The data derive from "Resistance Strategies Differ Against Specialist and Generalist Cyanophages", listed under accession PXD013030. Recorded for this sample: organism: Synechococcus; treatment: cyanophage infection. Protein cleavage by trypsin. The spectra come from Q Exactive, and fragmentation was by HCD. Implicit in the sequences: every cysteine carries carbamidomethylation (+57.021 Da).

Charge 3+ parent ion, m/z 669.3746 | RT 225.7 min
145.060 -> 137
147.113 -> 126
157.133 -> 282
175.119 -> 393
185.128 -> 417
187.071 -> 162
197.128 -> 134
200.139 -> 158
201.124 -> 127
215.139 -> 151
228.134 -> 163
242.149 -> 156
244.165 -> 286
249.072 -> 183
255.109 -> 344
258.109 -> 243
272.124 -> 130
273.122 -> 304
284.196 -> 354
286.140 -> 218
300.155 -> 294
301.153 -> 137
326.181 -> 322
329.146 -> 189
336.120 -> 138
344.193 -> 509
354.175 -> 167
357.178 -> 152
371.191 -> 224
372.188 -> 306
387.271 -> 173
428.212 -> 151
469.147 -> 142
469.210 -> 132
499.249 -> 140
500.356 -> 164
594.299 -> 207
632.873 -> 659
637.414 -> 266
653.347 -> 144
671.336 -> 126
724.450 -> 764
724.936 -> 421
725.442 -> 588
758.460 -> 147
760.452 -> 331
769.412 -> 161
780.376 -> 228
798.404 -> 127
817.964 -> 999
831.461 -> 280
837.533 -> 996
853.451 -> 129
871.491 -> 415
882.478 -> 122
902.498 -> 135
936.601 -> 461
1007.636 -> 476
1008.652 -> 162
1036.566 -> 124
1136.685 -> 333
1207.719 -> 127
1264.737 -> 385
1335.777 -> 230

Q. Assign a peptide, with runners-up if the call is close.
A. AGSGVDALAGAEAVISHLLVR
Match confidence: 99%

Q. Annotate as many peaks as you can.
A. 145.060 = int GS | 157.133 = int AL-CO | 175.119 = y1+ | 185.128 = int AL | 187.071 = int DA | 201.124 = int IS | 242.149 = int LAG | 255.109 = b4-H2O+ | 258.109 = int GAE | 272.124 = int GVD | 273.122 = b4+ | 284.196 = int AVI | 286.140 = int VDA | 300.155 = int DAL | 301.153 = int GSGV | 329.146 = int AGAE | 344.193 = a5+ | 354.175 = b5-H2O+ | 371.191 = int DALA | 372.188 = b5+ | 387.271 = y3+ | 469.210 = b6-H2O+ | 500.356 = y4+ | 632.873 = y12++ | 637.414 = y5+ | 671.336 = b8+ | 724.450 = y6+ | 724.936 = y14++ | 725.442 = y14++ M+1 | 760.452 = y15++ | 817.964 = y16++ | 837.533 = y7+ | 936.601 = y8+ | 1007.636 = y9+ | 1136.685 = y10+ | 1207.719 = y11+ | 1264.737 = y12+ | 1335.777 = y13+